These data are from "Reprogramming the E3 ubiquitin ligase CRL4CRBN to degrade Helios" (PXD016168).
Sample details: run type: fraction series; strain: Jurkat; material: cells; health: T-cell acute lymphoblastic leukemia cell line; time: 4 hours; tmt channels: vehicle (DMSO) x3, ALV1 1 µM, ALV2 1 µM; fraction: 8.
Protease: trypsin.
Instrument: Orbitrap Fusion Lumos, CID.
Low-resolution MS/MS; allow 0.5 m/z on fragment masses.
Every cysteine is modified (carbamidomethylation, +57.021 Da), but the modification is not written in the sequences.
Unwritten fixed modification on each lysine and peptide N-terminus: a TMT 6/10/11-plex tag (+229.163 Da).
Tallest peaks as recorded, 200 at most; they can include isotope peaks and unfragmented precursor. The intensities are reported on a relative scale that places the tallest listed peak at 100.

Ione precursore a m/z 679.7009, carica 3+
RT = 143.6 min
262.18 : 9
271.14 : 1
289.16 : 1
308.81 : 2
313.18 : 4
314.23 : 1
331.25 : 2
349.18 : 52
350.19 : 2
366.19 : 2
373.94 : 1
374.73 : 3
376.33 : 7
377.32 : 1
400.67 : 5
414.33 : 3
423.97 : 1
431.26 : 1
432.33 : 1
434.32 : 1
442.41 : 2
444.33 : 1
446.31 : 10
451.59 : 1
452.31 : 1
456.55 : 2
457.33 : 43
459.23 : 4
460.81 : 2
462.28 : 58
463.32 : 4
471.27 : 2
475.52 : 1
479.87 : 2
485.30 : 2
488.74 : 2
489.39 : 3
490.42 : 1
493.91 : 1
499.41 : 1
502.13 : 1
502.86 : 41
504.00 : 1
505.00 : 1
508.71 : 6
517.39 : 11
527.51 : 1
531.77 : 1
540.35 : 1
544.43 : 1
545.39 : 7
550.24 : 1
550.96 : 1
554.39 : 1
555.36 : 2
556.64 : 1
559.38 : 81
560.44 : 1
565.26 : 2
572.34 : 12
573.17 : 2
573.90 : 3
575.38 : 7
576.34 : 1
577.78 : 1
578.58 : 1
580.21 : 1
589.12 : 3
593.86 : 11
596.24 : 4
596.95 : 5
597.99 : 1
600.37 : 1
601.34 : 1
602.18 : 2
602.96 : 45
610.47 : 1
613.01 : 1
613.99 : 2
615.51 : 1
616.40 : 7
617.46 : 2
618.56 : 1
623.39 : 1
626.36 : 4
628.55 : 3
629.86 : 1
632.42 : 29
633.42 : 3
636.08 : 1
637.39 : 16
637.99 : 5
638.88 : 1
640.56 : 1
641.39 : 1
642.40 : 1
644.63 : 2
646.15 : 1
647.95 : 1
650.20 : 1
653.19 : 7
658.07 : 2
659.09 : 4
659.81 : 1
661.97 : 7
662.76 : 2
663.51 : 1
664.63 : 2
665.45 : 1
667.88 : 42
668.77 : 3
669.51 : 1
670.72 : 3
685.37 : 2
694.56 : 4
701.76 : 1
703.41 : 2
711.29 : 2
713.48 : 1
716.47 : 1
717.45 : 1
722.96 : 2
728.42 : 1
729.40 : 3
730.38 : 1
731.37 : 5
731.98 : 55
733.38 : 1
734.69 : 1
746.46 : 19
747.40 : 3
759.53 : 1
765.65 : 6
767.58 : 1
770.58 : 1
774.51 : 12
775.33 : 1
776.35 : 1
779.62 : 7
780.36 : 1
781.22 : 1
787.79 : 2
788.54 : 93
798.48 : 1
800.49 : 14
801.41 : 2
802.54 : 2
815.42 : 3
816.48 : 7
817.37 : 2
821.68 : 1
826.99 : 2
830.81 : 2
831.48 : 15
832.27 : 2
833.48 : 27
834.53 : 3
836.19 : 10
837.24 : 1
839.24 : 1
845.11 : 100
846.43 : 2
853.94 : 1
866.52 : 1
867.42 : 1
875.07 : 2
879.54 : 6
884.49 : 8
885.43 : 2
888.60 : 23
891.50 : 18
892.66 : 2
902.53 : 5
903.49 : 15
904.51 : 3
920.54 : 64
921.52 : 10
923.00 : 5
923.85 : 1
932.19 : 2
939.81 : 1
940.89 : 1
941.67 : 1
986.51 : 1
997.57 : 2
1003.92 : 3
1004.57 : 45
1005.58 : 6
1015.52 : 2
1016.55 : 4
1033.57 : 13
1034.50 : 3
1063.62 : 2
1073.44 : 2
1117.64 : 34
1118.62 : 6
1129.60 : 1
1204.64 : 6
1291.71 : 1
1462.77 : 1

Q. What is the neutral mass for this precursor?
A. 2036.081 Da [(m/z − 1.00728) × 3].

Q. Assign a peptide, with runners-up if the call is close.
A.
* TTLADCLISSNGIISSR (almost certain)

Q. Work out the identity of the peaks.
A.
y2	262.18
y3	349.18
y3 M+1	350.19
b2-18	414.33
b6(2+)	446.31
y9(2+)	460.81
y4	462.28
y4 M+1	463.32
b7(2+)	502.86
a3 or y10(2+)	517.39
b3	545.39
b8(2+)	559.38
y11(2+)	573.90
y5	575.38
y5 M+1	576.34
b9-18(2+)	593.86
b9(2+)	602.96
b4	616.40
b4 M+1	617.46
y6	632.42
y6 M+1	633.42
b10-18(2+)	637.39
y7-17	729.40
y7-17 M+1	730.38
b5	731.37
b12(2+)	731.98
y7	746.46
y7 M+1	747.40
b13(2+)	788.54
y8-18	815.42
y8-17	816.48
y8-17 M+1	817.37
y8	833.48
y8 M+1	834.53
b14-18(2+)	836.19
b14(2+)	845.11
b15(2+)	888.60
b6	891.50
b6 M+1	892.66
y9-18	902.53
y9-17	903.49
y9-17 M+1	904.51
y9	920.54
y9 M+1	921.52
b7	1004.57
b7 M+1	1005.58
y10	1033.57
y10 M+1	1034.50
b8	1117.64
b8 M+1	1118.62
b9	1204.64